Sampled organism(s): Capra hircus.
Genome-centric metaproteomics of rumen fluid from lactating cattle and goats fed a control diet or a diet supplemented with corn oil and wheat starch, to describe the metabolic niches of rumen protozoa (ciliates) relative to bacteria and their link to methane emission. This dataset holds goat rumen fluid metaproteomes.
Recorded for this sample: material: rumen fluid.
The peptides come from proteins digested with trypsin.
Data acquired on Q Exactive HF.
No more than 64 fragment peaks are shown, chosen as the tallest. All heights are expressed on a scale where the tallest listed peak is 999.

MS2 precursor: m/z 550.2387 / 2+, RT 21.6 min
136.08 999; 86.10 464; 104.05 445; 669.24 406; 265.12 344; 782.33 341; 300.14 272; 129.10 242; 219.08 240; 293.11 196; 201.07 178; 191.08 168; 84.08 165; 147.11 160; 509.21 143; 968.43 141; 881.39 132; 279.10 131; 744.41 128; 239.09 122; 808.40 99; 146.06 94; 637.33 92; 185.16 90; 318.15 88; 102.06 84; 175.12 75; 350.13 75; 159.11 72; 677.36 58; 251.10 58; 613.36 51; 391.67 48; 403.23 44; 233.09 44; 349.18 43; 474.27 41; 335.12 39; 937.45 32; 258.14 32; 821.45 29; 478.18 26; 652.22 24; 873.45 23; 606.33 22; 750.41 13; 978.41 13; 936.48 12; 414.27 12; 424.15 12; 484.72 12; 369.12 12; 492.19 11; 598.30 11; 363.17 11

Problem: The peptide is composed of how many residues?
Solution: The peptide has 9 residues.

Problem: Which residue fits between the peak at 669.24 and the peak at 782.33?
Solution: Subtraction gives 113.09, which matches the residue mass of leucine or isoleucine (L/I) (113.08).

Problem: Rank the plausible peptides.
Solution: MSVLC(+57.02)C(+57.02)SSR 99%

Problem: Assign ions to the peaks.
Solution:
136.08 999 ?; 86.10 464 L/I immonium; 104.05 445 M immonium; 669.24 406 y5+; 265.12 344 ?; 782.33 341 y6+; 300.14 272 b3-H2O+; 129.10 242 ?; 219.08 240 b2+; 293.11 196 ?; 201.07 178 b2-H2O+; 191.08 168 a2+; 84.08 165 ?; 147.11 160 ?; 509.21 143 y4+; 968.43 141 y8+; 881.39 132 y7+; 279.10 131 ?; 744.41 128 ?; 239.09 122 ?; 808.40 99 ?; 146.06 94 ?; 637.33 92 ?; 185.16 90 ?; 318.15 88 b3+; 102.06 84 ?; 175.12 75 y1+; 350.13 75 ?; 159.11 72 ?; 677.36 58 ?; 251.10 58 ?; 613.36 51 ?; 391.67 48 y6++; 403.23 44 ?; 233.09 44 ?; 349.18 43 y3+; 474.27 41 ?; 335.12 39 y5++; 937.45 32 ?; 258.14 32 ?; 821.45 29 ?; 478.18 26 ?; 652.22 24 y5-NH3+; 873.45 23 ?; 606.33 22 ?; 750.41 13 ?; 978.41 13 ?; 936.48 12 ?; 414.27 12 ?; 424.15 12 ?; 484.72 12 y8++; 369.12 12 ?; 492.19 11 y4-NH3+; 598.30 11 ?; 363.17 11 ?

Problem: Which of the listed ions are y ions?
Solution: y1, y3, y4, y5, y6, y7 and y8.

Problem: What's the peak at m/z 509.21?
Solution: The ion at m/z 509.21 is y4+, corresponding to the last 4 residues (CSSR), charge 1+.

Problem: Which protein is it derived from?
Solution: Mucin 5B, oligomeric mucus/gel-forming (A0A8C2PP52), residues 1381 to 1389.

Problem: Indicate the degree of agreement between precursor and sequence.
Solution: Using the theoretical m/z of 550.2383, one obtains an error of +0.8 ppm.